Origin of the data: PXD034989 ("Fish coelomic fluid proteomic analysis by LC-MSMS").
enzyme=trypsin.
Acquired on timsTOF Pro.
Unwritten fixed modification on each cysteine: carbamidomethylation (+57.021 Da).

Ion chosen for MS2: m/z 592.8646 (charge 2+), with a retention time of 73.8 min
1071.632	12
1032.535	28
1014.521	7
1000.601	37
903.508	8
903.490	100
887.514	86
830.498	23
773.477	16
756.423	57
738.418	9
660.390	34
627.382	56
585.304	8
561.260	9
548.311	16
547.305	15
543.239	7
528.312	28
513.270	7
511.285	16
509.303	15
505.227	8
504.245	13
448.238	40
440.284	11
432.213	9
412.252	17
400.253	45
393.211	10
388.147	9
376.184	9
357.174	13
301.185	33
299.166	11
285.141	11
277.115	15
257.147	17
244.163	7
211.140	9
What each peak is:
448.24: y4
547.31: y5
660.39: y6
773.48: y7
830.50: y8
887.51: y9
1000.60: y10
1071.63: y11
412.25: b5
Likeliest peptide: LALGGILVSVDK
Est. probability: 0.99
PTMs: none | Molecular formula: C54H97N13O16 | Mass error: -2.5 ppm | Bonds covered: 8 of 11 | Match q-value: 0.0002 | From protein: Sex hormone-binding globulin (shbg, Q2WFI5) | Location: 169-180 | Measured neutral mass: 1183.715 Da